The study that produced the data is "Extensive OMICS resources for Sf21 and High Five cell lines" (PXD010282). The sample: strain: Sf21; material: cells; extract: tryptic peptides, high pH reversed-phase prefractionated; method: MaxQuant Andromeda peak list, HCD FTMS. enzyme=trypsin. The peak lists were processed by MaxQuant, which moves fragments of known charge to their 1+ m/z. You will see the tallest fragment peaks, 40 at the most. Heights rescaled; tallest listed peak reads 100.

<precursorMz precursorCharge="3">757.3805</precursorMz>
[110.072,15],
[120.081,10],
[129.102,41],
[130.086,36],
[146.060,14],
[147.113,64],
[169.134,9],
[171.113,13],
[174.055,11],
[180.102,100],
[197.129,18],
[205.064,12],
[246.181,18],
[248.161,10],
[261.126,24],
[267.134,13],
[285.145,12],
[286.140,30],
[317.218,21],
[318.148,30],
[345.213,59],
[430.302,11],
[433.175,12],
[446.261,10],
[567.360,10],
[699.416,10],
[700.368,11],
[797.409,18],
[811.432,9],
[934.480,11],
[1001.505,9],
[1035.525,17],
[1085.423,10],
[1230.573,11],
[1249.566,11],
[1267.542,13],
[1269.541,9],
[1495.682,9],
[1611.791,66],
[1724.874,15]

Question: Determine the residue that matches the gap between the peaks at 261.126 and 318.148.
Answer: The residue matching the gap of 57.022 is glycine (G), residue mass 57.021.

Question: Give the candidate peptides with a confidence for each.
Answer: {"IM[Oxidation]GLDLPDGGHLTHGFFTPTK": 0.99}

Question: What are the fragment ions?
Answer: 147.11 (y(1)); 248.16 (y(2)); 345.21 (y(3)); 446.26 (y(4)); 934.48 (y(8)); 1035.53 (y(9)); 1611.79 (y(15)); 1724.87 (y(16)); 261.13 (b(2)); 318.15 (b(3)); 129.10 (y(1)-H2O); 130.09 (y(1)-NH3); 197.13 (b(2)-CH4SO); 171.11 (int. GL); 205.06 (int. M[Oxidation]G); 286.14 (int. GLD); 433.18 (int. M[Oxidation]GLD); 110.07 (immonium H); 120.08 (immonium F)

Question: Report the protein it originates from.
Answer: Serine hydroxymethyltransferase (LOC118264377, A0A9R0CXL6, Spodoptera frugiperda), residues 174 to 194; it is shared, with other genes numbering 1.